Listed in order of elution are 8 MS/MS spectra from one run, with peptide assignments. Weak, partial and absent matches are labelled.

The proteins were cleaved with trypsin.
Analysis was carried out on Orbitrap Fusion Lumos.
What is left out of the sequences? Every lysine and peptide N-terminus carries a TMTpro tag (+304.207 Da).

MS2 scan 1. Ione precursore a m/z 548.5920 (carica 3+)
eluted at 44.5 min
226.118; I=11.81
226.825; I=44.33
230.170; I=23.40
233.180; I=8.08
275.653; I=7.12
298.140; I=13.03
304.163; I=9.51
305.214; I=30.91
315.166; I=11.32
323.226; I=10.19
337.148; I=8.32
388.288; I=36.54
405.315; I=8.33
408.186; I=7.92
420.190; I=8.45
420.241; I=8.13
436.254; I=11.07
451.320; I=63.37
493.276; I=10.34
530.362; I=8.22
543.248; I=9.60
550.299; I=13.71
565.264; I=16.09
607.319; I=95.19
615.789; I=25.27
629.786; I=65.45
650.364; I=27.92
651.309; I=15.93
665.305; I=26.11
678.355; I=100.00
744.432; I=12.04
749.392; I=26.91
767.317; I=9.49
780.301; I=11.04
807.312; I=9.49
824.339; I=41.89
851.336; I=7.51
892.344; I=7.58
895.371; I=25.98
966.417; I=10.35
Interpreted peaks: PQ internal (226.12) | y3-17 (298.14) | intact tag (305.21) | y3 (315.17) | b1 (436.25) | b2 (493.28) | b3 (550.30) | b4 (607.32) | a5 (650.36) | b5 (678.36) | b6 (749.39) | y7 (767.32) | y8-17 (807.31) | y8 (824.34) | y9 (895.37) | y10 (966.42)
Possible sequences:
#1 MGGGAAAGTEEAPQA and a sodium ion in place of a proton (+21.982 Da), position not fixed by the fragments [fairly confident]

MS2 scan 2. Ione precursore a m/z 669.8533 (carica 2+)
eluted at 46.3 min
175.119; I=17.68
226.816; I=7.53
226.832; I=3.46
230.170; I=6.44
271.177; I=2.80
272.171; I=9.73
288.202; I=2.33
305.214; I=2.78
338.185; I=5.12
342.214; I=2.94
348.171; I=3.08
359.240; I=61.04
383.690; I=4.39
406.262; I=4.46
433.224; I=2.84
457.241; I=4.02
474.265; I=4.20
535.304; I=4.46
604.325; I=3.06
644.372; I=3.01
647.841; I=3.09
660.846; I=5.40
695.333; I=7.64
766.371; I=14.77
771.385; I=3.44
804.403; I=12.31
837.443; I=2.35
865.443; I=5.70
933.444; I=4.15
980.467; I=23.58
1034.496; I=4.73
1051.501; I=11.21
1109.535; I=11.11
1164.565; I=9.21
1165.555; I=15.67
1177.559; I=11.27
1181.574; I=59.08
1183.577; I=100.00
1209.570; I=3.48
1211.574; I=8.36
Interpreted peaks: y1 (175.12) | y2-17 (271.18) | y2 (288.20) | intact tag (305.21) | b1 (406.26) | precursor-18^2 (660.85) | b4 (766.37) | y8 (933.44) | b7 (1051.50)
Possible sequences:
#1 TMDNN(deam)GLLR [tentative]
#2 TMGDRGELR [doubtful]

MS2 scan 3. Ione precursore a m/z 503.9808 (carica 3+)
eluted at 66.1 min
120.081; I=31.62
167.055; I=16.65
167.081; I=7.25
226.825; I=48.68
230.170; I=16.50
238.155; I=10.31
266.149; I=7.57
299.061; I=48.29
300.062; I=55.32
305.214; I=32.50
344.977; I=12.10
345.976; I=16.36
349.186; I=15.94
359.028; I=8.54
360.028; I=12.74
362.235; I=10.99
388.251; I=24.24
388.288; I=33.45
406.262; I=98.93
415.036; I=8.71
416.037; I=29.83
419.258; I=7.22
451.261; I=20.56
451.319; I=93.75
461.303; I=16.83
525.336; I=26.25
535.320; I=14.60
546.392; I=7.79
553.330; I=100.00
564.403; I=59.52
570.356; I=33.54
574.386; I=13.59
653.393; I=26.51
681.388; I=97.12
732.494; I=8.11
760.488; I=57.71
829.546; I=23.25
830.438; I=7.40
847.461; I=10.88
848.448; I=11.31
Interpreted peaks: immonium F (120.08) | PS(-h2o) internal (167.08) | PS(-h2o)V internal (266.15) | intact tag (305.21) | b1 (406.26) | y1 (451.32) | a2 (525.34) | b2-18 (535.32) | y2-18 (546.39) | b2 (553.33) | y2 (564.40) | a3 (653.39) | b3 (681.39) | y4 (732.49) | y5 (829.55) | b5-17 (830.44) | b5 (847.46)
Possible sequences:
#1 TFQPS(-h2o)VLK [fairly confident]
Modifications: dehydration on S5; Intensity explained: 55%; Bonds covered: 7 of 7; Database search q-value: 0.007; Order taken from the database: none

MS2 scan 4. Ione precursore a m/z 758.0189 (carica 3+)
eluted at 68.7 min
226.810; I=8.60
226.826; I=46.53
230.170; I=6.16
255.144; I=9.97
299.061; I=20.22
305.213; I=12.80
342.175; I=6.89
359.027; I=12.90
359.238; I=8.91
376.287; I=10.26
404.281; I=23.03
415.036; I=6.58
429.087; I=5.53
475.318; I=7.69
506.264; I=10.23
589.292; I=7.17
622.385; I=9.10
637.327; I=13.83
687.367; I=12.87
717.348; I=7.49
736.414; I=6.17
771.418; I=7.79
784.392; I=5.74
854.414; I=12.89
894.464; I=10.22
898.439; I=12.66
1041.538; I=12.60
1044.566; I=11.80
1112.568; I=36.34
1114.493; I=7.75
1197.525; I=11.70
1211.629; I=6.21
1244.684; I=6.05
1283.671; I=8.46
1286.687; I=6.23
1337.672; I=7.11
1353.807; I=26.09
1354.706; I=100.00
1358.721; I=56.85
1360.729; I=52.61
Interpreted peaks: intact tag (305.21) | y3 (359.24) | y5 (589.29) | b2 (637.33) | y6 (717.35) | b3 (784.39) | y7 (854.41) | b4 (898.44) | y9 (1114.49) | y10-64 (1197.53)
Possible sequences:
#1 NW(diox)FNLM(ox)MEHQDDLAR [doubtful]

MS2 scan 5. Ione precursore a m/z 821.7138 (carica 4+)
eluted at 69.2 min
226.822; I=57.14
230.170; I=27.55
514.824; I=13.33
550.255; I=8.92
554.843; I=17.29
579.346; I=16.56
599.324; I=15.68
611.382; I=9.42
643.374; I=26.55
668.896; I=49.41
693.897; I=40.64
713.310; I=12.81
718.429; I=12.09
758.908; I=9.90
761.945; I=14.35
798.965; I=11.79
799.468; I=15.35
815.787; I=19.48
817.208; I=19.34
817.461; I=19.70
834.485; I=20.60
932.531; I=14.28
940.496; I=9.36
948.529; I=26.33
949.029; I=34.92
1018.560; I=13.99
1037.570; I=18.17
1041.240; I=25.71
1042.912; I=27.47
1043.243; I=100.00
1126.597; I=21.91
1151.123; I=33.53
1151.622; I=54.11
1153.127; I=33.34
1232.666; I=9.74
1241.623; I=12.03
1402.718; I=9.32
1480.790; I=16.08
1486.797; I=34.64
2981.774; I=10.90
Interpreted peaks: b3^2 (514.82) | y6 (550.26) | b4^2 (579.35) | b5^2 (643.37) | b6^2 (693.90) | b8^2 (798.97) | b8^2 M+1 (799.47) | b9^2 (834.49) | y16^2 (948.53) | y16^2 M+1 (949.03) | y11 (1402.72)
Possible sequences:
#1 YKQEQTPLAVIAGKEYGSGSSR as its M+2 isotope [fairly confident]
Modifications: only the fixed ones; Intensity explained: 24%; Bonds covered: 8 of 21; Order taken from the database: Y1-Q3, P7-L8, V10-I11, A12-Y16, G17-R22

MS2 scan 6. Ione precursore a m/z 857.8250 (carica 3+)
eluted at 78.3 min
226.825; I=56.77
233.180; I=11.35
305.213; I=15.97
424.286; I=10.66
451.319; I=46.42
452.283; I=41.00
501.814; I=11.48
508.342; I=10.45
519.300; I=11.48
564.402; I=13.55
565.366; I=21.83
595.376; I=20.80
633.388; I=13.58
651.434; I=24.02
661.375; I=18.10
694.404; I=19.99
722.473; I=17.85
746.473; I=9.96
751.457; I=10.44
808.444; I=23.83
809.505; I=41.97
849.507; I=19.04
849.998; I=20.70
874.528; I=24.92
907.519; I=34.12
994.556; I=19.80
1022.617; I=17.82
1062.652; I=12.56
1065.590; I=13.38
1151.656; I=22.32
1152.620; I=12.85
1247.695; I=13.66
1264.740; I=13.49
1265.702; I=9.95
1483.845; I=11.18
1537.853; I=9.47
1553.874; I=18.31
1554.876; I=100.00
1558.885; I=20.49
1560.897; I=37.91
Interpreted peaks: intact tag (305.21) | y1 (451.32) | y2 (508.34) | y3 (595.38) | b3 (633.39) | b4 (746.47) | y5 (751.46) | b5 (874.53) | y8 (1062.65)
Possible sequences:
#1 TINLQYANVTSPITGVSGK [fairly confident]
Modifications: only the fixed ones; Intensity explained: 19%; Bonds covered: 8 of 18; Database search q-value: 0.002; Order taken from the database: T1-N3, Y6-S11, P12-T14, G15-V16

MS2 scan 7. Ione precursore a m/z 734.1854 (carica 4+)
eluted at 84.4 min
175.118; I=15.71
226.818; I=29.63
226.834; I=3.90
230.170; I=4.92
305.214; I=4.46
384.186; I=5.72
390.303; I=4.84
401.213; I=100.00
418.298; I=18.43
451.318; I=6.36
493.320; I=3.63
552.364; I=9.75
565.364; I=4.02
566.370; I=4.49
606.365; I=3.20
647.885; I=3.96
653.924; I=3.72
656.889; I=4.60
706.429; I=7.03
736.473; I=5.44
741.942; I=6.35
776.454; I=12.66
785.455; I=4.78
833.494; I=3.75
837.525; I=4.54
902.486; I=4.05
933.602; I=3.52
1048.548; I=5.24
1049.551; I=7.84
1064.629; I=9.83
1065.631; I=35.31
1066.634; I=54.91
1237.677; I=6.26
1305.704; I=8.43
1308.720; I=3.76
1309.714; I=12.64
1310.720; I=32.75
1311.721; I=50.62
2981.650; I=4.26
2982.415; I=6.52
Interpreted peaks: intact tag (305.21) | y1 (451.32) | b3^2 (493.32) | y2 (552.36) | b5^2 (606.37) | b6-18^2 (647.89) | b6^2 (656.89) | b7^2 (706.43) | b8^2 (741.94) | b9-18^2 (776.45) | b9^2 (785.46) | b10-17^2 (833.49)
Possible sequences:
#1 KFTPETVASLQAEVGTLTK as its M+1 isotope [fairly confident]
Modifications: only the fixed ones; Intensity explained: 14%; Bonds covered: 8 of 18; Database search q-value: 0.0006; Order taken from the database: K1-T3, P4-E5, L10-L17

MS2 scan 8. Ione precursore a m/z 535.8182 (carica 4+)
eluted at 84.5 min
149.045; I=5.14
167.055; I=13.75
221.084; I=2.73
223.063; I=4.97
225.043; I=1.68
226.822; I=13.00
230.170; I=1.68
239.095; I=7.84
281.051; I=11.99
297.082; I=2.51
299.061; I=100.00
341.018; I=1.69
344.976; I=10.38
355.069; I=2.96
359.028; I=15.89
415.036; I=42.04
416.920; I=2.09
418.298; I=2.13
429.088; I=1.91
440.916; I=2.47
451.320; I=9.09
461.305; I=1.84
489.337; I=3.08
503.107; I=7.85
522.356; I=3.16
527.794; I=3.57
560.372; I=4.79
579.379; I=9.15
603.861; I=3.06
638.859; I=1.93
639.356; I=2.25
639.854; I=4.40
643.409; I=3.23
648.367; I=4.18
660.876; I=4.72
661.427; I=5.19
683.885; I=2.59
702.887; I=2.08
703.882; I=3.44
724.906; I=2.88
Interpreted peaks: b1 (418.30) | y1 (451.32) | b2 (489.34) | y2 (522.36) | y7^2 (527.79) | b3 (560.37) | y3 (579.38) | y9-18^2 (639.36) | y9-17^2 (639.85) | b4-18 (643.41) | y9^2 (648.37) | y10^2 (683.89)
Possible sequences:
#1 LAATIAQLPDQIGAK plus a sodium ion in place of a proton (+21.982 Da), site not determined [fairly confident]